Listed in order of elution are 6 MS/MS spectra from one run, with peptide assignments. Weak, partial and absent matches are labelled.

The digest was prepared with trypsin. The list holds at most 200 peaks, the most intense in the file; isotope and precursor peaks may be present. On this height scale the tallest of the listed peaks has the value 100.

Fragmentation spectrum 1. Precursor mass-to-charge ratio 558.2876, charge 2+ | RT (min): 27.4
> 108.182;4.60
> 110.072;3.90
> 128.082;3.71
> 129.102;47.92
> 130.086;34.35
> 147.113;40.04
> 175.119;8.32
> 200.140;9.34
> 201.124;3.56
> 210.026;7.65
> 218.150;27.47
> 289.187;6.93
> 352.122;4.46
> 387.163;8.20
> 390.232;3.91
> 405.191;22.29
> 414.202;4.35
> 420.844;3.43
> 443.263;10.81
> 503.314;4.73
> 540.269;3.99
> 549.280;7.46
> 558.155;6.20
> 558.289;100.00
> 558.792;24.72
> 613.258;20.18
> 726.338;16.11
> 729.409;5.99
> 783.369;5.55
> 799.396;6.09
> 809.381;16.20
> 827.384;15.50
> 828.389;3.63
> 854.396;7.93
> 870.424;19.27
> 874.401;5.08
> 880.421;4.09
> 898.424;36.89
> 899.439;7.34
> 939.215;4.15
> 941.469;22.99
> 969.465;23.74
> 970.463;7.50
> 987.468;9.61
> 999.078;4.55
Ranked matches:
1) (fo)-SDRPELTAAK, 85%
Precursor error: -1.1 ppm
Annotated peaks:
- y1-H2O, 129.10
- y1-NH3, 130.09
- y1, 147.11
- y2-H2O, 200.14
- y2-NH3, 201.12
- y2, 218.15
- y3, 289.19
- b3, 387.16
- y4, 390.23
- b7-H2O++, 405.19
- b7++, 414.20
- y8++, 443.26
- y5, 503.31
- parent-H2O++, 549.28
- parent++, 558.29
- parent++ iso1, 558.79
- b5, 613.26
- b6, 726.34
- y7, 729.41
- a7, 799.40
- b7-H2O, 809.38
- b7, 827.38
- b7 iso1, 828.39
- b8-H2O, 880.42
- b8, 898.42
- a9, 941.47
- b9, 969.47
- b9 iso1, 970.46

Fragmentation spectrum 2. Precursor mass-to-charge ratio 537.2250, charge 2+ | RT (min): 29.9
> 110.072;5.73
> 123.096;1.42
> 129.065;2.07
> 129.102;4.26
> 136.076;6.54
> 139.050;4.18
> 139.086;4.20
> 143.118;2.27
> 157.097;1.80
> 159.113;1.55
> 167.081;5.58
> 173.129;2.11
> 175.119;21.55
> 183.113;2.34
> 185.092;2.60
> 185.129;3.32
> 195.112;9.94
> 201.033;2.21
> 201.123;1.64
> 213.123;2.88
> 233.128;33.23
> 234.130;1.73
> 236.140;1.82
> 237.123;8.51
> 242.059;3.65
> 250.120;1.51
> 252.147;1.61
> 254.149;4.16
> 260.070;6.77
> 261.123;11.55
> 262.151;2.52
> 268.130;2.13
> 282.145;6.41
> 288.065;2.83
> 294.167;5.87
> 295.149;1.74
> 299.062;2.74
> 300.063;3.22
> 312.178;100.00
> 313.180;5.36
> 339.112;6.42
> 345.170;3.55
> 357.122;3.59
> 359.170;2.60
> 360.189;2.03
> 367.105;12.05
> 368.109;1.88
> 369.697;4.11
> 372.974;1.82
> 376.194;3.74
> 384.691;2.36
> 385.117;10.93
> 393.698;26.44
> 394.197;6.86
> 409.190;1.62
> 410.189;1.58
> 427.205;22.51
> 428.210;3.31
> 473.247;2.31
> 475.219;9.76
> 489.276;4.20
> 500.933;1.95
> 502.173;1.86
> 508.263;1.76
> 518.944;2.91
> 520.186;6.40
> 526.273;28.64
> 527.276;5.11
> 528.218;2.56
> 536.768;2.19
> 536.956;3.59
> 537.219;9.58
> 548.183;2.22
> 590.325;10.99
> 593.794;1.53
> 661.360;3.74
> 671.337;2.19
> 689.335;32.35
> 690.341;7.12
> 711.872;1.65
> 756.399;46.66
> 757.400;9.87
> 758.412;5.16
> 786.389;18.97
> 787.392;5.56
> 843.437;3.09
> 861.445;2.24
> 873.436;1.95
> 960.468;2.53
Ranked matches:
1) C(pyrocam)GSPYVDHR, 75%
Annotated peaks:
- imm H, 110.07
- imm Y, 136.08
- internal SP-CO, 157.10
- internal SP-H2O, 167.08
- y1, 175.12
- internal SP, 185.09
- b2, 201.03
- internal PY-CO, 233.13
- internal PY-CO iso1, 234.13
- a3, 260.07
- internal PY, 261.12
- b3, 288.07
- y2-H2O, 294.17
- y2-NH3, 295.15
- y2, 312.18
- y2 iso1, 313.18
- y5++, 345.17
- a4, 357.12
- internal PYV, 360.19
- b4-H2O, 367.11
- b4-H2O iso1, 368.11
- y6-H2O++, 384.69
- b4, 385.12
- y6++, 393.70
- y6++ iso1, 394.20
- y3-H2O, 409.19
- y3, 427.21
- y3 iso1, 428.21
- internal PYVD, 475.22
- y4-H2O, 508.26
- a5, 520.19
- y4, 526.27
- y4 iso1, 527.28
- parent-H2O++, 528.22
- b5, 548.18
- y5, 689.34
- y5 iso1, 690.34
- y6, 786.39
- y6 iso1, 787.39

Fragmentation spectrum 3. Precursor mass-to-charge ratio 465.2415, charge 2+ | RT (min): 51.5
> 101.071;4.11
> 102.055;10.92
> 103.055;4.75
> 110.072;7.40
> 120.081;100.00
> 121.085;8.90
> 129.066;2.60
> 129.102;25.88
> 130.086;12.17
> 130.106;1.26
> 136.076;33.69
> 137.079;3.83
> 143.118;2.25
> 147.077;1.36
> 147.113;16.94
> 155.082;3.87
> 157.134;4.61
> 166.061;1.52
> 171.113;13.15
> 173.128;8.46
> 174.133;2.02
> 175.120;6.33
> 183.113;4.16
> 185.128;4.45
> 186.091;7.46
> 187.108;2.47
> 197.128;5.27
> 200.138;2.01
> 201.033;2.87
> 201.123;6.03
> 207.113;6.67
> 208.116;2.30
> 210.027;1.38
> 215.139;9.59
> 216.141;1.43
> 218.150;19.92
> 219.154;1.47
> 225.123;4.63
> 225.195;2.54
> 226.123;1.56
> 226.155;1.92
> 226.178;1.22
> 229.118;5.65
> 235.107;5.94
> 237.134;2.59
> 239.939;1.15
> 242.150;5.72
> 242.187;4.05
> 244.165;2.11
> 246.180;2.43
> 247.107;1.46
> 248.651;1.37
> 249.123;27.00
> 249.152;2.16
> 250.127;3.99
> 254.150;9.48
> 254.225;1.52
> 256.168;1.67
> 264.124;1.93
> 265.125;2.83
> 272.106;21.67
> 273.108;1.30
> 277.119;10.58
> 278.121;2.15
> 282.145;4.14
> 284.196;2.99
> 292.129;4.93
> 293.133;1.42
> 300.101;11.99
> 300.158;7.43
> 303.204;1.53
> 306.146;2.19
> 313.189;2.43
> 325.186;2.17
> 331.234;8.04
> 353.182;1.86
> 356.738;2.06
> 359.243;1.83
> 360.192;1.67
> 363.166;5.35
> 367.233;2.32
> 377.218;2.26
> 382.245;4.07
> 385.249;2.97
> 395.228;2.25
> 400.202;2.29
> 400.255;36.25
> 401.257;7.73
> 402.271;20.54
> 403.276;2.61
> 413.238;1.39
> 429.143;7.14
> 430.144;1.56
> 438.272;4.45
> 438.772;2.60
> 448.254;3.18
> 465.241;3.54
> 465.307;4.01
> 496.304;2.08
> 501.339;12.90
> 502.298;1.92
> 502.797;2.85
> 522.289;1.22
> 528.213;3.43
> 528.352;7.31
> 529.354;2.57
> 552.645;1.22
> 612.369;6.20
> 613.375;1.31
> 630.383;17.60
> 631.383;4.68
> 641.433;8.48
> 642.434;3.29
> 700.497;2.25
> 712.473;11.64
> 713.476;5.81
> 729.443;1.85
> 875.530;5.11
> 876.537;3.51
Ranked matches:
1) C(pyrocam)GVEVALAK, 75%
Annotated peaks:
- imm E, 102.06
- y1-H2O, 129.10
- y1-NH3, 130.09
- y1-H2O iso1, 130.11
- y1, 147.11
- y2-H2O, 200.14
- b2, 201.03
- y2-NH3, 201.12
- y2, 218.15
- y2 iso1, 219.15
- internal ALA, 256.17
- a3, 272.11
- a3 iso1, 273.11
- internal EVA-H2O, 282.15
- internal VAL, 284.20
- b3, 300.10
- internal EVA, 300.16
- y3, 331.23
- y4, 402.27
- y4 iso1, 403.28
- internal EVAL, 413.24
- b4, 429.14
- b4 iso1, 430.14
- parent++, 465.24
- y5, 501.34
- b5, 528.21
- y6-H2O, 612.37
- y6-H2O iso1, 613.38
- y6, 630.38
- y6 iso1, 631.38
- y7, 729.44

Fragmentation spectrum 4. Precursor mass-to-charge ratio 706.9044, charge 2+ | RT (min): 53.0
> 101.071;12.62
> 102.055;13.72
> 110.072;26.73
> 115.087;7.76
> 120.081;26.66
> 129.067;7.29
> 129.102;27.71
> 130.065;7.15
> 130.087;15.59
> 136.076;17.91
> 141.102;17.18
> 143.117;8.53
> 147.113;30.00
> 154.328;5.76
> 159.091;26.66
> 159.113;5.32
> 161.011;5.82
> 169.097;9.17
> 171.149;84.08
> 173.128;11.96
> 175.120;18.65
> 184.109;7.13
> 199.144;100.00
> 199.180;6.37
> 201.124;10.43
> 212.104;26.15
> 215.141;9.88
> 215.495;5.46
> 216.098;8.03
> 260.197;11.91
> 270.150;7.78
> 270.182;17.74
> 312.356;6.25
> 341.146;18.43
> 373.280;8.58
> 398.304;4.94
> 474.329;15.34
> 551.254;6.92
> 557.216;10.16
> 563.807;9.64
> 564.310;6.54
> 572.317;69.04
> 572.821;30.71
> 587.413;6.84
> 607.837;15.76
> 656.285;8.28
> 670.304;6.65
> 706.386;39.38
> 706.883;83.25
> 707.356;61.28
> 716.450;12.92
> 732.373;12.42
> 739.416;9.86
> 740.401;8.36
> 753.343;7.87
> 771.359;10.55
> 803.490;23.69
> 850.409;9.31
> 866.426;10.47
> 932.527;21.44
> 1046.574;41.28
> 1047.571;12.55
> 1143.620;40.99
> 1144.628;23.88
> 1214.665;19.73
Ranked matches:
1) VVAPSD(cam)AELTLIK, 60%
2) VVAPSDAE(cam)LTLIK, 10%
The site of the modification is ambiguous.
Annotated peaks for the leading candidate:
- imm E, 102.06
- y1-H2O, 129.10
- y1-NH3, 130.09
- internal AP-CO, 141.10
- y1, 147.11
- internal AP, 169.10
- a2, 171.15
- b2, 199.14
- internal LT, 215.14
- y2, 260.20
- b3, 270.18
- y3, 373.28
- y4, 474.33
- y10-NH3++, 563.81
- y10-NH3++ iso1, 564.31
- y10++, 572.32
- y10++ iso1, 572.82
- y5, 587.41
- y11++, 607.84
- internal PSD(cam)AEL, 670.30
- y6, 716.45
- y9, 1046.57
- y9 iso1, 1047.57
- y10, 1143.62
- y10 iso1, 1144.63
- y11, 1214.67

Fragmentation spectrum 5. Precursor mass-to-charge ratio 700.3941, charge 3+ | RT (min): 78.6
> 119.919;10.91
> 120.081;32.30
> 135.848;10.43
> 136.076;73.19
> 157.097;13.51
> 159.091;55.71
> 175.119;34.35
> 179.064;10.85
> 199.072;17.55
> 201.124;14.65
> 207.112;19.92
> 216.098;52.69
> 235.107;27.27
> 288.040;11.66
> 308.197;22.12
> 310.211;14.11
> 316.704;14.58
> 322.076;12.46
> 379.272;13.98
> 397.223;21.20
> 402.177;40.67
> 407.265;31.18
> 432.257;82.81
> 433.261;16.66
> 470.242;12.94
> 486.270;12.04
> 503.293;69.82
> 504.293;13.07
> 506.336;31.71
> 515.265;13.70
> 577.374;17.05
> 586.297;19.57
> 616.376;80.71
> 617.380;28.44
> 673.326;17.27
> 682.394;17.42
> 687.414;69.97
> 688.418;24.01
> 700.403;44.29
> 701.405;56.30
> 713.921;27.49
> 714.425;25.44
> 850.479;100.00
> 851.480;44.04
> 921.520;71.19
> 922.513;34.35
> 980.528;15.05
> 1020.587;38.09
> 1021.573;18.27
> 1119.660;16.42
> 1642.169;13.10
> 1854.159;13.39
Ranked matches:
1) TNWLASPPLVVAYALAGSVR(me), 35%
Annotated peaks:
- imm Y, 136.08
- imm W, 159.09
- b2-NH3, 199.07
- internal AY-CO, 207.11
- b2, 216.10
- internal AY, 235.11
- internal PPL, 308.20
- internal PLV, 310.21
- b3, 402.18
- internal PPLV, 407.27
- y4, 432.26
- y4 iso1, 433.26
- y5-NH3, 486.27
- y5, 503.29
- y5 iso1, 504.29
- internal PPLVV, 506.34
- b4, 515.27
- internal PPLVVA, 577.37
- b5, 586.30
- y6, 616.38
- y6 iso1, 617.38
- b6, 673.33
- y7, 687.41
- y7 iso1, 688.42
- y14++, 713.92
- y14++ iso1, 714.43
- y8, 850.48
- y8 iso1, 851.48
- y9, 921.52
- b9, 980.53
- y10, 1020.59
- y11, 1119.66

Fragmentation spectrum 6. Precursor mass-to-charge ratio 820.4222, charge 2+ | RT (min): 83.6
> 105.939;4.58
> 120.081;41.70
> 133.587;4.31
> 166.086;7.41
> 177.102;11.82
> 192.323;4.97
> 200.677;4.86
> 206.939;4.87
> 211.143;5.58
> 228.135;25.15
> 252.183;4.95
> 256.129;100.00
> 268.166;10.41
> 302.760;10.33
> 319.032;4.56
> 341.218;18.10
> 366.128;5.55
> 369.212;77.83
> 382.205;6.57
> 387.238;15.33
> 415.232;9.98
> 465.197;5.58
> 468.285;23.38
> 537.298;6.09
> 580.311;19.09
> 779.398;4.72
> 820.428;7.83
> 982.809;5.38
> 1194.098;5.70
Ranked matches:
1) (fo)-NLLVSYDINPLGFF, 40%
Annotated peaks:
- imm F, 120.08
- y1, 166.09
- internal PL, 211.14
- a2, 228.14
- b2, 256.13
- internal PLG, 268.17
- a3, 341.22
- internal SYD, 366.13
- b3, 369.21
- internal NPLG, 382.21
- internal PLGF, 415.23
- internal VSYD, 465.20
- b4, 468.29
- b5-H2O, 537.30
- y5, 580.31